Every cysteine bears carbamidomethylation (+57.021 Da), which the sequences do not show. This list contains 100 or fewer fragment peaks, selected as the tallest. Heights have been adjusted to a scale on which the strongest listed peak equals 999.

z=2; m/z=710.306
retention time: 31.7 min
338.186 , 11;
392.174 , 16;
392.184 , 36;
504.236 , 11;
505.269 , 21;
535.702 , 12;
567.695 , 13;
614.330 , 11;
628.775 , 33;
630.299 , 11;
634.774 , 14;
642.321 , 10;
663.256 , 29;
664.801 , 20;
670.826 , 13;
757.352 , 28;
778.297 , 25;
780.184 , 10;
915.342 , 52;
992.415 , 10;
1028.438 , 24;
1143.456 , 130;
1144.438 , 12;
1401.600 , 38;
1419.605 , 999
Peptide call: YLDLHDCY(ph)LK
Confidence: 0.99
Other possibilities: -
Modifications: phosphorylation on Y8 | Calculated mass: 1418.5942 Da | Bond coverage: 6 of 9 | Residues whose order the peaks leave open: C7-K10
Annotated peaks:
663.256: y4+
778.297: y5+ +D
915.342: y6+ +H
1028.438: y7+ +L
1143.456: y8+ +D
628.775: y9++ +L
392.184: b3+ +YLD
505.269: b4+ +L
642.321: b5+ +H
757.352: b6+ +D
614.330: a5+
1419.605: prec+

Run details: The material is from Homo sapiens. Experimental condition: strain: HEK293T; material: cell lysate; extract: TiO2 phosphopeptide enrichment. Proteins were digested with trypsin.